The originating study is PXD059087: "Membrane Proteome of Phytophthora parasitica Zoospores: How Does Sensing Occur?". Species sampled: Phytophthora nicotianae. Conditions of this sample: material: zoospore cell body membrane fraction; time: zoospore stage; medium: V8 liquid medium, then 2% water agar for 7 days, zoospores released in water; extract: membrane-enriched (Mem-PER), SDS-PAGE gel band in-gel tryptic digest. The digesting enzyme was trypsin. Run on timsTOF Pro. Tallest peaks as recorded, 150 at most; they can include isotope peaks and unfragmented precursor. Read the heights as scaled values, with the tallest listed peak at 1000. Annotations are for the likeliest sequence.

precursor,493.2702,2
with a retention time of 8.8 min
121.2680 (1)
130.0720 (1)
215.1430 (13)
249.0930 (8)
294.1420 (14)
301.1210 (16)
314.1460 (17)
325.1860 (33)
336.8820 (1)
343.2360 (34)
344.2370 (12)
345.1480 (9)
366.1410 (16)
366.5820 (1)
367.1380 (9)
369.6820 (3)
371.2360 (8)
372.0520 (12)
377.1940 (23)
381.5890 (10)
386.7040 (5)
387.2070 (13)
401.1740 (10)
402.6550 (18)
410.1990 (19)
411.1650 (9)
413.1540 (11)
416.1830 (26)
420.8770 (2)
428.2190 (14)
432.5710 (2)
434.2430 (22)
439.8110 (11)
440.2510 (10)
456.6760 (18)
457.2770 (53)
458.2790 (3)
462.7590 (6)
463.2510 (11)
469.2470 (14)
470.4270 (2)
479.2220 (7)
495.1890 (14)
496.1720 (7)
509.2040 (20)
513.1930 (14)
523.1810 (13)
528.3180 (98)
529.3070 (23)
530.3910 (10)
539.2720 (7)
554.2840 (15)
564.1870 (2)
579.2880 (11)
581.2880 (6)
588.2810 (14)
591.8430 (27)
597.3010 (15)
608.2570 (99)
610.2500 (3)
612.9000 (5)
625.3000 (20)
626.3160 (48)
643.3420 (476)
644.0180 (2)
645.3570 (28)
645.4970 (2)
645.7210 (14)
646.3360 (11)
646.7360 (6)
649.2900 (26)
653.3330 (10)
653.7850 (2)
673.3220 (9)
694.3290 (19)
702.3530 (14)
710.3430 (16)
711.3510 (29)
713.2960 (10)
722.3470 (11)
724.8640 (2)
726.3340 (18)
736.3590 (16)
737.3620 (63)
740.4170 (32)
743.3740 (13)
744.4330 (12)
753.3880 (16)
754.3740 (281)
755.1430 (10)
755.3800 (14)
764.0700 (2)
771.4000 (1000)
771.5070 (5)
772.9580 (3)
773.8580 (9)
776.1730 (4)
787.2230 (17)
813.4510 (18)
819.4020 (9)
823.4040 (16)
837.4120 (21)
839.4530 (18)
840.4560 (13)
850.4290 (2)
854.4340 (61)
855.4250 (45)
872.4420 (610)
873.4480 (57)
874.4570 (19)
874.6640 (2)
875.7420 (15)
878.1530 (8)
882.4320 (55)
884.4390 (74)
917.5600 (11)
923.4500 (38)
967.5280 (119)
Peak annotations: y3 +PVK (343.2360); y4 +N (457.2770); y5 +A (528.3180); y6 +D (643.3420); y7 +Q (771.4000); y8 +T (872.4420); b2 +LT (215.1430); y4-NH3 (440.2510); y6-NH3 (626.3160); y7-H2O (753.3880); y7-NH3 (754.3740); y7-H2O++ (377.1940); y8-H2O (854.4340); y8-NH3 (855.4250); y8-NH3++ (428.2190); b3-H2O (325.1860); b6-H2O (625.3000); b7-H2O (722.3470); y3 isotope (344.2370); y4 isotope (458.2790); y7-NH3 isotope (755.3800); y8 isotope (873.4480); y8 2nd isotope (874.4570)
Ranking:
* LTQDANPVK [99%]
Chemical formula: C42H72N12O15
Theoretical neutral mass: 984.5240 Da
Precursor mass error: +1.9 ppm
Share of listed intensity explained: 67%
Cleavages seen: 6 of 8
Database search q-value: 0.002
Neutral mass: 984.526 Da
Order not fixed by the main ion series: P7-K9